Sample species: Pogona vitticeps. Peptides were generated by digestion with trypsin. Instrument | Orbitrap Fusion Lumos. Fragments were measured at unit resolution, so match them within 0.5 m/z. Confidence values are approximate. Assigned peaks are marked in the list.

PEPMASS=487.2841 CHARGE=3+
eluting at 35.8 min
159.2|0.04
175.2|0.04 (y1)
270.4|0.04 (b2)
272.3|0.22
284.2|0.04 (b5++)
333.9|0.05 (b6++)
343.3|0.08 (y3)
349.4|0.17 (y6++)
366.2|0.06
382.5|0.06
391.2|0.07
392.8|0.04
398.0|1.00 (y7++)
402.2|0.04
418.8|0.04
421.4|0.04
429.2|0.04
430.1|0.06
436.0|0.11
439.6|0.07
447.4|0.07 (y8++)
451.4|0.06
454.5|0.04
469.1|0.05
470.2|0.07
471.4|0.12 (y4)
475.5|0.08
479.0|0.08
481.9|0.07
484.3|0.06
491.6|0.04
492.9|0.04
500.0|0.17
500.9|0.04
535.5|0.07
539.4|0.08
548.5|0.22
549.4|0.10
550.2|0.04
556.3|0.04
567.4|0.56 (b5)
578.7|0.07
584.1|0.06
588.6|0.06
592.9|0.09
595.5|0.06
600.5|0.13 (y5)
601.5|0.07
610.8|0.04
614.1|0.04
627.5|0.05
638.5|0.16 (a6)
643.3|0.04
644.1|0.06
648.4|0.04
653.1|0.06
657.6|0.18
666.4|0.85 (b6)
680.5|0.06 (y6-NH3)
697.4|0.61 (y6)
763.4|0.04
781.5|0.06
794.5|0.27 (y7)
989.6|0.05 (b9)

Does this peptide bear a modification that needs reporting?
No, none to report.

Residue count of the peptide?
Peptide length = 13 residues.

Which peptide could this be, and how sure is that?
IRAPEVPPEKPAR
Posterior probability: 99%

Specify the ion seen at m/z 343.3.
m/z 343.3 is labelled y3, which refers to the last 3 residues (PAR), charge 1+.

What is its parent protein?
Titin (TTN, A0ABM5EUM0), residues 10325 to 10337.